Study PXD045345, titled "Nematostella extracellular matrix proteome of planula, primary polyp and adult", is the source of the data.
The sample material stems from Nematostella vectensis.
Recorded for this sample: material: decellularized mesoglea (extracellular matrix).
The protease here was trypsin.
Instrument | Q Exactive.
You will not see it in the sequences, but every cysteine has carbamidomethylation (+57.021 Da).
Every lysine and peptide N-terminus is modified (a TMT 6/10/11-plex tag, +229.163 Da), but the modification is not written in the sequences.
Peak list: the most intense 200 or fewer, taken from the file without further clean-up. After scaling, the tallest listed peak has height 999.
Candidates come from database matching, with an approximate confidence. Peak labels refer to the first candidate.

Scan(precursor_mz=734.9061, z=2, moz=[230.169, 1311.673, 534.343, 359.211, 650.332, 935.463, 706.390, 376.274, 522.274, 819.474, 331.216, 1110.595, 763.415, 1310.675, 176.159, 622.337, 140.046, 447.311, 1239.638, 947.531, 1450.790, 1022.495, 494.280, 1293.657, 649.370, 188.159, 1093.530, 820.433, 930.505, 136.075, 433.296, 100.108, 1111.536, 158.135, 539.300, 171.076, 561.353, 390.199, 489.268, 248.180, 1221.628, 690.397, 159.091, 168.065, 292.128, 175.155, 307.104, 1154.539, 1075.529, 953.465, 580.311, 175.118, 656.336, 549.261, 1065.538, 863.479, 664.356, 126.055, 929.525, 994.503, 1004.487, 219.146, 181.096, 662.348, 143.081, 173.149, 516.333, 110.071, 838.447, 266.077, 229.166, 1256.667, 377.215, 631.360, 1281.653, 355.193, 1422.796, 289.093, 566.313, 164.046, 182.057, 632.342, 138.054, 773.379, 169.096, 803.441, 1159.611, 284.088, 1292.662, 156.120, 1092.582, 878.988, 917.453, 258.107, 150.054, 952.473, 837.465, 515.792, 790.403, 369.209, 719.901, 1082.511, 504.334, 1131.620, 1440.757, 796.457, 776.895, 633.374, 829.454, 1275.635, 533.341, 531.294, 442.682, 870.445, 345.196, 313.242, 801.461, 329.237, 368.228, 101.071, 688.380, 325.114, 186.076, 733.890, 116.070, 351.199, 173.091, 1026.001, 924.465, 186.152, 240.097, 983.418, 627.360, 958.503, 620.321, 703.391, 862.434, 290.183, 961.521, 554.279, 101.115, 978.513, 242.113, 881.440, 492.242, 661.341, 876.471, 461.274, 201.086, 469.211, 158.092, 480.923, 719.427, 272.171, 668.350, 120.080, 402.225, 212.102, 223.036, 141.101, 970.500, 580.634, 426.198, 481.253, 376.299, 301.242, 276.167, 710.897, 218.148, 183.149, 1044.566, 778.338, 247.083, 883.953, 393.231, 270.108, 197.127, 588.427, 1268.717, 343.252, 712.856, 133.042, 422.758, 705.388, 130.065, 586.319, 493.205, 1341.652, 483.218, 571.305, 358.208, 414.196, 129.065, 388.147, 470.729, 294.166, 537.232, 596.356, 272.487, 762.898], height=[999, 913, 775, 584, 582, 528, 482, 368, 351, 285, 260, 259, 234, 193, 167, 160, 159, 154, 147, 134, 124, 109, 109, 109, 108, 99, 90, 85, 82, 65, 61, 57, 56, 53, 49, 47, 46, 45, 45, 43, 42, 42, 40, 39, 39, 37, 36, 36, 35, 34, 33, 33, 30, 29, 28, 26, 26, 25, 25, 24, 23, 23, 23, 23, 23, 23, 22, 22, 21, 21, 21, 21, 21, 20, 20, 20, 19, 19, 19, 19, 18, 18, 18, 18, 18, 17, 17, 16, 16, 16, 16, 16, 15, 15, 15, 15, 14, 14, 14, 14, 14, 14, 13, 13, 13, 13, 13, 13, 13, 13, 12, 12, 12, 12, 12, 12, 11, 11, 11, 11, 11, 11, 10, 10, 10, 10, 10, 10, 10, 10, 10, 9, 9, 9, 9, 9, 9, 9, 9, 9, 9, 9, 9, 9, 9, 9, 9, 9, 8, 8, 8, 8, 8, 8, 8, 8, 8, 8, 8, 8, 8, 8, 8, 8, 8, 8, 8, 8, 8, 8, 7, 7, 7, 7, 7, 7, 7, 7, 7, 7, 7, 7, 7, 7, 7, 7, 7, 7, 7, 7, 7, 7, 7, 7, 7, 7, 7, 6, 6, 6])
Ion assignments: y1 = 376.274, y2 = 447.311, y3 = 534.343, y4 = 649.370, y5 = 706.390, y6 = 819.474, y7 = 947.531, y8 = 1110.595, b1 = 359.211, b2 = 522.274, b3 = 650.332, b4 = 763.415, b5 = 820.433, b6 = 935.463, b7 = 1022.495, b8 = 1093.530, y3-H2O = 516.333, y4-H2O = 631.360, y4-NH3 = 632.342, y5-H2O = 688.380, y6-H2O = 801.461, y7-H2O = 929.525, y7-NH3 = 930.505, y8-H2O = 1092.582, b6-H2O = 917.453, b7-H2O = 1004.487, b8-H2O = 1075.529, a1 = 331.216, a2 = 494.280, a3 = 622.337, a7 = 994.503, a8 = 1065.538, internal YQ = 292.128, internal QLGD = 414.196, Imm-Q = 101.071, Imm-Y = 136.075, intact tag = 230.169
Candidates, best first:
1) EYQLGDSAK (prob. 0.99)
Elemental formula: C59[13C]8H107N13[15N]2O21
Precursor error: +0.1 ppm
Share of listed intensity explained: 62%
Bonds covered: 8 of 8
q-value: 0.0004
Organism: Nematostella vectensis